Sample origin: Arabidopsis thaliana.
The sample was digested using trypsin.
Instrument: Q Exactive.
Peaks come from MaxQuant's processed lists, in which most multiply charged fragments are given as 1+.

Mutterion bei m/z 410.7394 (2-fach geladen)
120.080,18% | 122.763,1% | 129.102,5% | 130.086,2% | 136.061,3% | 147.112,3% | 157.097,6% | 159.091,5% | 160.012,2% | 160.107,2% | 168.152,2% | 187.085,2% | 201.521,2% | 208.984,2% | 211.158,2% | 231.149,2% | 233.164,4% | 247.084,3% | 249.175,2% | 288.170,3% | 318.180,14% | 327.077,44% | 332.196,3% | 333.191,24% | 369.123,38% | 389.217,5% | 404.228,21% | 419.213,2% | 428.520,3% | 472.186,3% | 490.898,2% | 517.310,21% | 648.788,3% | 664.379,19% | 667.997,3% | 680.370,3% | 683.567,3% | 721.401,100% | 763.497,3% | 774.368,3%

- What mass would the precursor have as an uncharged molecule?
  819.464 Da, found by subtracting 1.00728 from the m/z and multiplying the difference by 2.

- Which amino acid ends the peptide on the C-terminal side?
  Lysine [K].

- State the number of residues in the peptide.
  7 residues in total.

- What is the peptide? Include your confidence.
  VGFLAWK, high

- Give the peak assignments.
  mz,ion
147.11,y1
333.19,y2
404.23,y3
517.31,y4
664.38,y5
721.40,y6
157.10,b2
130.09,y1-NH3
129.10,a2
318.18,int(GFL)
332.20,int(FLA)
389.22,int(GFLA)
120.08,Imm-F
159.09,Imm-W